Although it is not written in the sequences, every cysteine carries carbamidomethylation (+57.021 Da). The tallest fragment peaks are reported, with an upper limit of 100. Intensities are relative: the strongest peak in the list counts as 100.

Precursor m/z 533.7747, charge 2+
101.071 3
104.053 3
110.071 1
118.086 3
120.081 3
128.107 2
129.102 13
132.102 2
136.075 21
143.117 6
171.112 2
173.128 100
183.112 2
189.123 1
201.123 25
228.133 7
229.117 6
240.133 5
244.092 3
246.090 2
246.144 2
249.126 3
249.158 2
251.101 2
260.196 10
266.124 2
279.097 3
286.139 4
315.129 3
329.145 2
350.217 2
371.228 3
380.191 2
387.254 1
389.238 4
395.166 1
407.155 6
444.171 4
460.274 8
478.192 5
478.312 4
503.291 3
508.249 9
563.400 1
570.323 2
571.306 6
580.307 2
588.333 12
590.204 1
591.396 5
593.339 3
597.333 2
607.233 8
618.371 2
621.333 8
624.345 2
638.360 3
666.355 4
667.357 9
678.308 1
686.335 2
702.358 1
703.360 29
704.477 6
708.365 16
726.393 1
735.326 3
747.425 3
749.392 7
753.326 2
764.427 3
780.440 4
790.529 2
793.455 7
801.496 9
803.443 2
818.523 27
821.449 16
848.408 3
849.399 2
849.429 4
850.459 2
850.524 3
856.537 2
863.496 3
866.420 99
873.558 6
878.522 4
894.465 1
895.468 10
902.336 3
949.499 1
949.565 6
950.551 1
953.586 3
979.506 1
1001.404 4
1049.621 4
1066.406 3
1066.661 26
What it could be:
- SLYDQAEKL (prob. 0.99)
PTMs: none; Formula: C47H75N11O17; Matched intensity: 52%; Bond coverage: 8 of 8; Source protein: 26S proteasome non-ATPase regulatory subunit 3 (PSMD3, O43242); Position in protein: 262-270; Observed mass: 1065.535 Da; Order not shown by the fragments: none
Marked peaks:
m/z 101.071: imm. Q
m/z 132.102: y1
m/z 136.075: imm. Y
m/z 173.128: a2
m/z 183.112: b2-H2O
m/z 201.123: b2
m/z 244.092: internal DQ
m/z 251.101: internal YD-CO
m/z 260.196: y2
m/z 279.097: internal YD
m/z 315.129: internal DQA
m/z 329.145: internal QAE
m/z 371.228: y3-H2O
m/z 389.238: y3
m/z 407.155: internal YDQ
m/z 444.171: internal DQAE
m/z 460.274: y4
m/z 478.192: internal YDQA
m/z 570.323: y5-H2O
m/z 571.306: y5-NH3
m/z 588.333: y5
m/z 678.308: b6
m/z 686.335: y6-NH3
m/z 703.360: y6
m/z 848.408: y7-H2O
m/z 849.399: y7-NH3
m/z 866.420: y7
m/z 979.506: y8
Probable co-eluting peptide: KLVHILNMV, 2+, precursor 533.83. Ions: y1 118.086, y2 249.126, b4 478.312, b5 591.396, b6 704.477, y6 726.393, b7 818.523, b8 949.565

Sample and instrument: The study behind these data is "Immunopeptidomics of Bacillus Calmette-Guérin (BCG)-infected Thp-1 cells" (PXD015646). Conditions of this sample: organism: Homo sapiens infected with Mycobacterium bovis BCG; strain: THP-1; material: macrophage-like cells (PMA-differentiated); treatment: infection with BCG-GFP; extract: HLA class I-bound peptides (W6/32 immunoprecipitation); fraction: pooled odd HPLC fractions. Proteolytic digestion was not part of the sample preparation. Acquisition was done on Orbitrap Fusion Lumos.